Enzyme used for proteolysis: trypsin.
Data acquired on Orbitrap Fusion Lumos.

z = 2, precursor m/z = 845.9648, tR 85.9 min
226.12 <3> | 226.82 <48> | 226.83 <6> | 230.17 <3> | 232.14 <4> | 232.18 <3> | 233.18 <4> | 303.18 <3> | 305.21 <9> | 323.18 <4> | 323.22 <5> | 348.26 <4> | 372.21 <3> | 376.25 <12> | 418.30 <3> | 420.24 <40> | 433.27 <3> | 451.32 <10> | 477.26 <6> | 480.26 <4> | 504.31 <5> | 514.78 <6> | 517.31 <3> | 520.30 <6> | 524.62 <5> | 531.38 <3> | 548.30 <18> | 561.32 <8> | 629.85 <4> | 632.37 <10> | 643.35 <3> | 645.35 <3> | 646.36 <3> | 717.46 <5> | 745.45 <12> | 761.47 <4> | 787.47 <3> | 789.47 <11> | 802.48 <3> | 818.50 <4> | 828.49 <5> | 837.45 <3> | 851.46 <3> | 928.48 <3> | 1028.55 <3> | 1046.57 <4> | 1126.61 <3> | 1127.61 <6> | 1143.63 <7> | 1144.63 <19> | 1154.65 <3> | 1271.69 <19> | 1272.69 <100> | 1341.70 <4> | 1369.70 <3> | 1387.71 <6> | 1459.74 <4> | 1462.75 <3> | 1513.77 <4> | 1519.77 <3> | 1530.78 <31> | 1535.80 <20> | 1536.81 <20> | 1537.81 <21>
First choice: [TMTpro]-N[Deamidated]GAPPWVFTLAGR
P(correct): 0.99
Close rivals: none
Monoisotopic mass: 1689.9163 Da; Mass error: -0.8 ppm; Intensity explained: 25%; Bonds covered: 8 of 12; From protein: Tetratricopeptide repeat protein (Bd1291, Q6MNG5); Location: 175-187; Observed mass: 1689.915 Da
Fragment matches: 226.12 is int. GAP, 232.14 is y2+, 303.18 is y3+, 305.21 is cleaved tag, 420.24 is b1+, 477.26 is b2+, 480.26 is int. PPWV, 514.78 is y9-H2O++, 517.31 is y5+, 520.30 is a3+, 548.30 is b3+, 645.35 is b4+, 646.36 is y6-H2O+, 837.45 is precursor-NH3++, 928.48 is b6+, 1028.55 is y9-H2O+, 1046.57 is y9+, 1126.61 is y10-NH3+, 1143.63 is y10+, 1271.69 is y12+